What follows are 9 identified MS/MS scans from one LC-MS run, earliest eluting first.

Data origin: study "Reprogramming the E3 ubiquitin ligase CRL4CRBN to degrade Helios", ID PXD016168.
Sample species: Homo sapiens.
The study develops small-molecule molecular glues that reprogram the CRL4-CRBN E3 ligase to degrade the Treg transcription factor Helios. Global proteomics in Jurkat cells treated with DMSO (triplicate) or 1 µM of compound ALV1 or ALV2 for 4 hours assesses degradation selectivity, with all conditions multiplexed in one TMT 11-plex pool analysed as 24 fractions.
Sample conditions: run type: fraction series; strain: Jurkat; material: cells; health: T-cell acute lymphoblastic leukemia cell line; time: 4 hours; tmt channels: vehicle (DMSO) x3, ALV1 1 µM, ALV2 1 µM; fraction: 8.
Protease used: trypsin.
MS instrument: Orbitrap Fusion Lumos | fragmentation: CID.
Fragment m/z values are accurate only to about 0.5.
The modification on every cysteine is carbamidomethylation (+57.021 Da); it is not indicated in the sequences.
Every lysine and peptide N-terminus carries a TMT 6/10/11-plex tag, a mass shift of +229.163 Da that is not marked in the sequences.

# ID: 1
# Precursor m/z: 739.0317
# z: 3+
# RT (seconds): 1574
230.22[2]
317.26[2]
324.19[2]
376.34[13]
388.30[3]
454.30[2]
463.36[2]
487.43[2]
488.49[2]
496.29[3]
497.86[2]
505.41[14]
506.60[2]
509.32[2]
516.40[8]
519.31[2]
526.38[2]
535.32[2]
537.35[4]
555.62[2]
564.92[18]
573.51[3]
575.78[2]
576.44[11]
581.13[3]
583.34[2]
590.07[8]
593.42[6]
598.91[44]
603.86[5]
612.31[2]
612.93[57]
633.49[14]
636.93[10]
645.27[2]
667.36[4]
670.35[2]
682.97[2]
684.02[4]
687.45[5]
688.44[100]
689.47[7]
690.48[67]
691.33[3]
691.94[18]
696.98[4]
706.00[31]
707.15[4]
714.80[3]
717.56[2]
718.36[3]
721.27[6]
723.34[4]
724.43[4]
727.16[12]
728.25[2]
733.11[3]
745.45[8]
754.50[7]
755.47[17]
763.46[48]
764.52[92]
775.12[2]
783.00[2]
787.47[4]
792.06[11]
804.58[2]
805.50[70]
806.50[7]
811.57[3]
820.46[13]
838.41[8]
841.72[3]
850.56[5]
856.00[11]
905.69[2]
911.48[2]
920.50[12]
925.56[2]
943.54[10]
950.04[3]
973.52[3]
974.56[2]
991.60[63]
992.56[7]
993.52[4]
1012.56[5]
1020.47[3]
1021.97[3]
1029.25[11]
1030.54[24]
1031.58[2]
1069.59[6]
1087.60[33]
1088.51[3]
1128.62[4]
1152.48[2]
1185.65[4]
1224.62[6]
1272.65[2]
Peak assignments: y1 = 376.34 | y2 = 505.41 | y3 = 576.44 | y4 = 633.49 | y5 = 690.48 | y6 = 805.50 | y7 = 991.60 | y7^2 = 496.29 | y8 = 1128.62 | y8^2 = 564.92 | y9 = 1185.65 | y9^2 = 593.42 | y10 = 1272.65 | y10^2 = 636.93 | y11^2 = 687.45 | y13^2 = 764.52 | y15^2 = 850.56 | y17^2 = 950.04 | b1 = 317.26 | b2 = 388.30 | b3 = 516.40 | b4 = 573.51 | b5 = 688.44 | b6 = 745.45 | b8 = 943.54 | b9 = 1030.54 | b10 = 1087.60 | b11 = 1224.62 | b11^2 = 612.93 | b12^2 = 706.00 | b13^2 = 763.46 | b14^2 = 792.06 | b15^2 = 820.46 | b16^2 = 856.00 | b17^2 = 920.50 | y6-H2O = 787.47 | y7-H2O = 973.52 | y12-H2O^2 = 727.16 | y13-H2O^2 = 755.47 | b8-H2O = 925.56 | b9-H2O = 1012.56 | b10-H2O = 1069.59 | y2 M+1 = 506.60 | b5 M+1 = 689.47 | y5 M+1 = 691.33 | y6 M+1 = 806.50 | y7 M+1 = 992.56 | b9 M+1 = 1031.58 | b10 M+1 = 1088.51
Best match: SAQGDGPTSGHWDGGAEK
Chance of being right: 99%
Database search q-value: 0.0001
Protein's organism: Homo sapiens
Observed mass: 2214.073 Da

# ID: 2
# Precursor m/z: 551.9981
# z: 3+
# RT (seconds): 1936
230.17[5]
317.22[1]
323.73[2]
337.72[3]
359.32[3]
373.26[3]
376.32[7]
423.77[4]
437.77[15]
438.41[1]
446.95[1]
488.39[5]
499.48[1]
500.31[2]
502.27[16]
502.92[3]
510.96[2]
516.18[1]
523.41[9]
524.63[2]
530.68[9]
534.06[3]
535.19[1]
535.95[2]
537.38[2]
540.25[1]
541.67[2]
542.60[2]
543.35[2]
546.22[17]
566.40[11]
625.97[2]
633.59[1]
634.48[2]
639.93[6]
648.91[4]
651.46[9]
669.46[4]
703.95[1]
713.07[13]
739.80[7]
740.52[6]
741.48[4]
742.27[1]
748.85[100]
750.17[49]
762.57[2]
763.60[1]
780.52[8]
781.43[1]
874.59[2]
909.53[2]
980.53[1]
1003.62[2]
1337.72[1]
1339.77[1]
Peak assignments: y1 = 376.32 | y2 = 523.41 | y3 = 651.46 | y4 = 780.52 | y5 = 909.53 | y6 = 980.53 | y7^2 = 669.46 | b2^2 = 337.72 | b3^2 = 373.26 | b4 = 874.59 | b4^2 = 437.77 | b5 = 1003.62 | b5^2 = 502.27 | b6^2 = 566.40 | b7^2 = 639.93 | y1-NH3 = 359.32 | y3-NH3 = 634.48 | y4-H2O = 762.57 | precursor-H2O^3 = 546.22 | y4-H2O M+1 = 763.60 | y4 M+1 = 781.43
Best match: SKAEEQFK
Chance of being right: 99%
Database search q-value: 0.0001
Protein's organism: Homo sapiens
Observed mass: 1652.972 Da

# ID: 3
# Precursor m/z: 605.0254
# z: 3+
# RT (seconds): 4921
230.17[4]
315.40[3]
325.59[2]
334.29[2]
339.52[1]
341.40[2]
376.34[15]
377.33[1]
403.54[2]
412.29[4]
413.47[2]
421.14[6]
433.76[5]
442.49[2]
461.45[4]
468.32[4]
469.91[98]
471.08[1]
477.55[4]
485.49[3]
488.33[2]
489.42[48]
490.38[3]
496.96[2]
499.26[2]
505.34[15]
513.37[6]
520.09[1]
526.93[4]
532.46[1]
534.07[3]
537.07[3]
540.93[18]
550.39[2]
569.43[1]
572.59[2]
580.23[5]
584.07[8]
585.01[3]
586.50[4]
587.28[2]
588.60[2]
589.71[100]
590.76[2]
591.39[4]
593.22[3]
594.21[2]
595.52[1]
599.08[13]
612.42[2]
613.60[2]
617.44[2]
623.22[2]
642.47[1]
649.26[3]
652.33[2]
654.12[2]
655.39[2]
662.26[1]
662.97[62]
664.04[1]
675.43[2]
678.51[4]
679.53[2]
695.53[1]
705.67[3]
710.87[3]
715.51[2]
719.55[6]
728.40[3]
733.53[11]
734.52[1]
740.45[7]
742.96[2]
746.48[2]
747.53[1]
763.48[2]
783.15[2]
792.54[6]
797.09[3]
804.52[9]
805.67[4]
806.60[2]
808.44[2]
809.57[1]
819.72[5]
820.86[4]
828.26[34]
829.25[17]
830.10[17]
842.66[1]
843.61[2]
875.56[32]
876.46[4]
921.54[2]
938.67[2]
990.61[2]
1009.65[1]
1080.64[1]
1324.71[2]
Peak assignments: y1 = 376.34 | y2 = 489.42 | y4 = 733.53 | y5 = 804.52 | y6 = 875.56 | y7 = 990.61 | y11^2 = 742.96 | b2 = 485.49 | b5^2 = 412.29 | b6 = 938.67 | b6^2 = 469.91 | b7 = 1009.65 | b7^2 = 505.34 | b8 = 1080.64 | b8^2 = 540.93 | b10 = 1324.71 | b10^2 = 662.97 | b11^2 = 719.55 | y3-H2O = 586.50 | b2-NH3 = 468.32 | b4-NH3 = 678.51 | precursor-H2O^3 = 599.08 | y1 M+1 = 377.33 | y2 M+1 = 490.38 | b4-NH3 M+1 = 679.53 | y4 M+1 = 734.52 | y6 M+1 = 876.46
Best match: VRPLQDAAEDLK
Chance of being right: 99%
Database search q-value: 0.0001
Protein's organism: Homo sapiens
Observed mass: 1812.054 Da

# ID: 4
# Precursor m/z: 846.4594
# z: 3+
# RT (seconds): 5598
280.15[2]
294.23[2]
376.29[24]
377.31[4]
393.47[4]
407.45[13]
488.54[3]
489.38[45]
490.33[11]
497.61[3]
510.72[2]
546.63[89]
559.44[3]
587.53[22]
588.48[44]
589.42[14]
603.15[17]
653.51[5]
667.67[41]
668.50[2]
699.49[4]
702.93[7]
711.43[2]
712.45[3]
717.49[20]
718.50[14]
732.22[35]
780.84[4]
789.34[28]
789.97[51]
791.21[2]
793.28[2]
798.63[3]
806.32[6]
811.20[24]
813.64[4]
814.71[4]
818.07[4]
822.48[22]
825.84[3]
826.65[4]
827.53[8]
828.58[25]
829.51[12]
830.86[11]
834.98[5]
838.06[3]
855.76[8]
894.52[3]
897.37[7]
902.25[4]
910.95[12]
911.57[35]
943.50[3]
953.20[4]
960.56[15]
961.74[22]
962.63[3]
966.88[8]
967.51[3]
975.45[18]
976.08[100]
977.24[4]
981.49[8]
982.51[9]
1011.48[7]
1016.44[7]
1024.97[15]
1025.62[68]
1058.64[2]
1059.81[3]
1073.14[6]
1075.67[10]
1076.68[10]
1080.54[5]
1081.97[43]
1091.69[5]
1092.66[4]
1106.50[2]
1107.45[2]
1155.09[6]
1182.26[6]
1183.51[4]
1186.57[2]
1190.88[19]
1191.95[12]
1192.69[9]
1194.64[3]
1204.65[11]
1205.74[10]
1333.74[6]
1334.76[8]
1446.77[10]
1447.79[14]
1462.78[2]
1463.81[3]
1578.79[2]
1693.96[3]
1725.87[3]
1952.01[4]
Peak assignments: y1 = 376.29 | y2 = 489.38 | y3 = 588.48 | y4 = 717.49 | y6 = 960.56 | y7 = 1075.67 | y10 = 1446.77 | y14^2 = 976.08 | b1 = 587.53 | b1^2 = 294.23 | b3 = 813.64 | b3^2 = 407.45 | b5 = 1091.69 | b5^2 = 546.63 | b8 = 1462.78 | b8^2 = 732.22 | b9^2 = 789.34 | b11^2 = 910.95 | b12^2 = 975.45 | b13^2 = 1024.97 | b14^2 = 1081.97 | y4-H2O = 699.49 | y5-H2O = 827.53 | y5-NH3 = 828.58 | y6-NH3 = 943.50 | b10-H2O^2 = 838.06 | a1 = 559.44 | y8^2 or b6^2 = 603.15 | b7^2 or y9^2 = 667.67 | y8 or b6 = 1204.65 | y1 M+1 = 377.31 | y2 M+1 = 490.33 | y3 M+1 = 589.42 | y5-NH3 M+1 = 829.51 | b5 M+1 = 1092.66
Best match: KPEYDLEEDDQEVLK
Chance of being right: 99%
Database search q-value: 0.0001
Protein's organism: Homo sapiens
Observed mass: 2536.356 Da

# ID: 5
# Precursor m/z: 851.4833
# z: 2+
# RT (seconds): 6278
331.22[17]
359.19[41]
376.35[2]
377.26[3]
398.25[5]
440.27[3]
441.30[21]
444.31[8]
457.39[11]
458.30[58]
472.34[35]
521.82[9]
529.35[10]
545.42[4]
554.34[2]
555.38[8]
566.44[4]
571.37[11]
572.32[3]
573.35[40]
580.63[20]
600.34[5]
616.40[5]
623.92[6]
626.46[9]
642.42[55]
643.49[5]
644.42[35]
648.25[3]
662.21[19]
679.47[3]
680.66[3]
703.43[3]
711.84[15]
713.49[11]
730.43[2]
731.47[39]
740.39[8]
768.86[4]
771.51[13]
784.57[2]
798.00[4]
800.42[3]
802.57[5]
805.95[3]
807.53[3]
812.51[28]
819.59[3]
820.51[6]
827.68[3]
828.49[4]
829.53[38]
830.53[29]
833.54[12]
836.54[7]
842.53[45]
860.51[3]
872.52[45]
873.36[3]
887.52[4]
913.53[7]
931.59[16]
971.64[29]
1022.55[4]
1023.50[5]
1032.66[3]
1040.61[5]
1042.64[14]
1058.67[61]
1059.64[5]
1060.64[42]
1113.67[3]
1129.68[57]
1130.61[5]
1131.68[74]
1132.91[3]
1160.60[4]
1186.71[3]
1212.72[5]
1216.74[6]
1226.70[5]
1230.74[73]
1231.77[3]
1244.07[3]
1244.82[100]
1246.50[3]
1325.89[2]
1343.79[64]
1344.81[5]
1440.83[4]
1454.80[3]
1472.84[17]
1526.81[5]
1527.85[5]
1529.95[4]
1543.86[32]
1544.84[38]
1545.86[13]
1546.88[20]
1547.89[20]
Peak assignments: y4 = 458.30 | y5 = 571.37 | y6 = 642.42 | y7 = 771.51 | y8 = 872.52 | y9 = 971.64 | y10 = 1058.67 | y11 = 1129.68 | y12 = 1230.74 | y13 = 1343.79 | b1 = 359.19 | b2 = 472.34 | b3 = 573.35 | b4 = 644.42 | b5 = 731.47 | b6 = 830.53 | b7 = 931.59 | b8 = 1060.64 | b9 = 1131.68 | b10 = 1244.82 | b12 = 1440.83 | b13 = 1527.85 | y4-H2O = 440.27 | y4-NH3 = 441.30 | y5-NH3 = 554.34 | y10-H2O = 1040.61 | y12-H2O = 1212.72 | b3-H2O = 555.38 | b4-H2O = 626.46 | b5-H2O = 713.49 | b6-H2O = 812.51 | b7-H2O = 913.53 | b8-H2O = 1042.64 | b9-H2O = 1113.67 | b10-H2O = 1226.70 | a1 = 331.22 | a2 = 444.31 | a3 = 545.42 | a4 = 616.40 | a5 = 703.43 | a6 = 802.57 | a8 = 1032.66 | a10 = 1216.74 | precursor-H2O^2 = 842.53 | y5 M+1 = 572.32 | y6 M+1 = 643.49 | y8 M+1 = 873.36 | y10 M+1 = 1059.64 | y11 M+1 = 1130.61 | y12 M+1 = 1231.77 | y13 M+1 = 1344.81
Best match: ELTASVTEAIPVSR
Chance of being right: 99%
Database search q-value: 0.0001
Protein's organism: Homo sapiens
Observed mass: 1700.952 Da

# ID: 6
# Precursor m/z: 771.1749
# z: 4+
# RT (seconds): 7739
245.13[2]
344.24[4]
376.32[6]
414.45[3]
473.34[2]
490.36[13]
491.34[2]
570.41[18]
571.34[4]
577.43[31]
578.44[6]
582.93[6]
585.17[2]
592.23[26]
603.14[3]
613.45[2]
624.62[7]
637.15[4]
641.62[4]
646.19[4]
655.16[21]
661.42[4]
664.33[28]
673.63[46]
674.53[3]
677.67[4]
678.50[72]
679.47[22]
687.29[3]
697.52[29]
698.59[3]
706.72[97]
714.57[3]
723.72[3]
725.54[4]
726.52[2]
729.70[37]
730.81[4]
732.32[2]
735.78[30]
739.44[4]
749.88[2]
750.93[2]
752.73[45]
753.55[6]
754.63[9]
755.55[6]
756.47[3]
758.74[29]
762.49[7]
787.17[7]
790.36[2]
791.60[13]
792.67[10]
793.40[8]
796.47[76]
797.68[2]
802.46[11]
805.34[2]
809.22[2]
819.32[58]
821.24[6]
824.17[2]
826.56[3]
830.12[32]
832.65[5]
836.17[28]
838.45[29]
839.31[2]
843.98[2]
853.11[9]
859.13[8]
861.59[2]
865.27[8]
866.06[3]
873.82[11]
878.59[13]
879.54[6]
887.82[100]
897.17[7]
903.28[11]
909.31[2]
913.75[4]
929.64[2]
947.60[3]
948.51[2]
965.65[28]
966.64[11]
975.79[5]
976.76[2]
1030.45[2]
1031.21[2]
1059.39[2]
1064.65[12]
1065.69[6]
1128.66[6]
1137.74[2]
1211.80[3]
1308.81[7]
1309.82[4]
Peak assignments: y1 = 376.32 | y2 = 490.36 | y3 = 577.43 | y4 = 678.50 | y5 = 791.60 | y6 = 878.59 | y7 = 965.65 | y8 = 1064.65 | y9 = 1211.80 | y10 = 1308.81 | y10^2 = 655.16 | y19^3 = 752.73 | y21^3 = 838.45 | b1 = 344.24 | b3 = 570.41 | b12^2 = 754.63 | b13^2 = 819.32 | b14^2 = 887.82 | b14^3 = 592.23 | b16^3 = 673.63 | b17^3 = 706.72 | b18^3 = 735.78 | b20^3 = 802.46 | b23^3 = 903.28 | y7-H2O = 947.60 | y2 M+1 = 491.34 | b3 M+1 = 571.34 | y3 M+1 = 578.44 | y4 M+1 = 679.47 | y6 M+1 = 879.54 | y7 M+1 = 966.64 | y10 M+1 = 1309.82
Best match: NPETRPSAAQLLEHPFVSSITSNK
Chance of being right: 99%
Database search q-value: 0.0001
Protein's organism: Homo sapiens
Observed mass: 3080.670 Da

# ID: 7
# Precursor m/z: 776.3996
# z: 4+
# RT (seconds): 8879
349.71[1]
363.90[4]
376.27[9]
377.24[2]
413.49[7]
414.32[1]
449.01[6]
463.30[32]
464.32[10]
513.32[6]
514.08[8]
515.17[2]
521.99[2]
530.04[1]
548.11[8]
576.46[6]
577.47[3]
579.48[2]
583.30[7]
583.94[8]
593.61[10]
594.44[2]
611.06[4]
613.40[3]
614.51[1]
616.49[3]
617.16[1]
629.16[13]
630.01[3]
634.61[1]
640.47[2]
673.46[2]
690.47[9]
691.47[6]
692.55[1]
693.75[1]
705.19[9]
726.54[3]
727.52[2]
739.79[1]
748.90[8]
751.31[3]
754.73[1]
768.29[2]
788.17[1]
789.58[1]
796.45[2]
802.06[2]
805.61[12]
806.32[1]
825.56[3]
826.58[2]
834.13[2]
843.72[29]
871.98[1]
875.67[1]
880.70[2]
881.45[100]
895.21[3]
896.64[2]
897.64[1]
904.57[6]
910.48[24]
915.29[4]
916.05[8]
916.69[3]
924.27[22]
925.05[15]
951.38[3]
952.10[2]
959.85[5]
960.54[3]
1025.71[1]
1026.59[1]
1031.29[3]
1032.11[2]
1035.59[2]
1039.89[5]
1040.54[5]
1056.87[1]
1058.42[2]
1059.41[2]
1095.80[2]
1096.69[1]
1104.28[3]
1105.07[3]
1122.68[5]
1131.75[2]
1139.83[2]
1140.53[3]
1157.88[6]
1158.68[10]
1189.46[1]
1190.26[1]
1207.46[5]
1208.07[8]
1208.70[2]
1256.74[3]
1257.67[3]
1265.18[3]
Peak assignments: y1 = 376.27 | y2 = 463.30 | y3 = 576.46 | y4 = 690.47 | y9 = 1257.67 | y13^3 = 583.94 | y14^2 = 924.27 | b3 = 613.40 | b4 = 726.54 | b5 = 825.56 | b7^2 = 513.32 | b8^2 = 593.61 | b9 = 1256.74 | b9^2 or y9^2 = 629.16 | y2 M+1 = 464.32 | y3 M+1 = 577.47 | b3 M+1 = 614.51 | b4 M+1 = 727.52 | b5 M+1 = 826.58
Best match: FHVIVAECAPFCQGHEMAVNLSK
Chance of being right: 99%
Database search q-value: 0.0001
Protein's organism: Homo sapiens
Observed mass: 3101.569 Da

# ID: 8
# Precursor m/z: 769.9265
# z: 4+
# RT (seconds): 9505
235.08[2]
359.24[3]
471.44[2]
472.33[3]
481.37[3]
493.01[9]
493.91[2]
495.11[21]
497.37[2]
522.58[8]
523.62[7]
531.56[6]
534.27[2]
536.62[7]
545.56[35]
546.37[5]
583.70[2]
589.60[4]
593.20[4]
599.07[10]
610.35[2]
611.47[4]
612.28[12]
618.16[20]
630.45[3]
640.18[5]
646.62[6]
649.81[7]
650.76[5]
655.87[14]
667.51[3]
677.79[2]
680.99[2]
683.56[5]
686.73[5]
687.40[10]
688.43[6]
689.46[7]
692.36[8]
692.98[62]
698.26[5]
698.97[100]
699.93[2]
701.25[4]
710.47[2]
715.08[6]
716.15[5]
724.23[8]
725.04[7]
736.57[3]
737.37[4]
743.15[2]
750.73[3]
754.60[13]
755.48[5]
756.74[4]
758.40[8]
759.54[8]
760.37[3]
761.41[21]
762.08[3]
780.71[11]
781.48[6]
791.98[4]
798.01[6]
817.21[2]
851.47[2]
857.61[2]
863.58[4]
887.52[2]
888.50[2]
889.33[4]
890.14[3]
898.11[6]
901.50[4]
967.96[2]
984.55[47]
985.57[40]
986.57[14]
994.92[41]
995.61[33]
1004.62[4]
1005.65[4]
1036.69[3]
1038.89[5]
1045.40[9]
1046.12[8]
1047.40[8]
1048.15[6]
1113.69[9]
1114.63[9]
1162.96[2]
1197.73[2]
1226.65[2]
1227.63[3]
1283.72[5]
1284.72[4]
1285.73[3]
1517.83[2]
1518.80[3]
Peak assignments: y3 = 359.24 | y4 = 472.33 | y6 = 630.45 | y7 = 687.40 | y8 = 758.40 | y9 = 887.52 | y10 = 984.55 | y10^2 = 493.01 | y12 = 1226.65 | y13 = 1283.72 | y15 = 1517.83 | y19^2 = 994.92 | y20^2 = 1045.40 | b3 = 497.37 | b4 = 610.35 | b5 = 667.51 | b6 = 754.60 | b7 = 851.47 | b8^2 = 495.11 | b9^2 = 545.56 | b12^2 = 724.23 | b13^2 = 780.71 | b15^3 = 599.07 | b16^3 = 618.16 | b17^3 = 655.87 | y6-H2O = 612.28 | y11 or y21^2 = 1113.69 | y7 M+1 = 688.43 | b6 M+1 = 755.48 | y13 M+1 = 1284.72
Best match: GPILGSPHTPLFLPHGLEPEAGGTLPSR
Chance of being right: 99%
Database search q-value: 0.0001
Protein's organism: Homo sapiens
Observed mass: 3075.677 Da

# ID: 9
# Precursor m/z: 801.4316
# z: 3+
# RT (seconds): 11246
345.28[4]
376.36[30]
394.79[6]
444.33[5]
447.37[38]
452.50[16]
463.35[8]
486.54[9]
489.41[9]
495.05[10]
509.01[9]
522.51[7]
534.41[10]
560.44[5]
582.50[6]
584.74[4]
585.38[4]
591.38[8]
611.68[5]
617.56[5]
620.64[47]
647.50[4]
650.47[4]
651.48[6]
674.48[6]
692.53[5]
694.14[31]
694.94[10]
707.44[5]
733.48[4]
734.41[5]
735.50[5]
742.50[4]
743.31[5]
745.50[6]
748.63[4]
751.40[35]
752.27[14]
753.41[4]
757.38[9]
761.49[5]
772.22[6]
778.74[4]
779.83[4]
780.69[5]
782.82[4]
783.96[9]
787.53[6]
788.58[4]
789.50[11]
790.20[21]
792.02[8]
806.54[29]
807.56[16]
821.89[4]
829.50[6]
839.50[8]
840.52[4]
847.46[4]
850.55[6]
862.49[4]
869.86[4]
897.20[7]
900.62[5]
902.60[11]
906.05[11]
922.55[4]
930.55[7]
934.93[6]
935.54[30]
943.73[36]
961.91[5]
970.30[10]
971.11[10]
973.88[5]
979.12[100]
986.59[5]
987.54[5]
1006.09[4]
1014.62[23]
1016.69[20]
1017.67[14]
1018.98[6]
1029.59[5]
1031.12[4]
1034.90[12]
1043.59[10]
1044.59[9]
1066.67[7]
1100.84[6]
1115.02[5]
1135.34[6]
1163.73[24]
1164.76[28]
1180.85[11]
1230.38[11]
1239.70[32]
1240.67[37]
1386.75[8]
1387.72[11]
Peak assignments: y6 = 651.48 | y8 = 839.50 | y9 = 986.59 | y10 = 1043.59 | y10^2 = 522.51 | y12 = 1239.70 | y12^2 = 620.64 | y13 = 1386.75 | y13^2 = 694.14 | y13^3 = 463.35 | b2 = 444.33 | b3 = 591.38 | b4 = 692.53 | b5 = 806.54 | b6^2 = 452.50 | b7 = 1016.69 | b7^2 = 509.01 | b8 = 1163.73 | y7-H2O = 734.41 | y15-H2O^2 = 790.20 | y18-H2O^2 = 971.11 | b4-H2O = 674.48 | b5-NH3 = 789.50 | b5 M+1 = 807.56 | y8 M+1 = 840.52 | b7 M+1 = 1017.67
Best match: TLFTNPIFPVGFSTGHNAPR
Chance of being right: 99%
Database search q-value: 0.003
Protein's organism: Homo sapiens
Observed mass: 2401.273 Da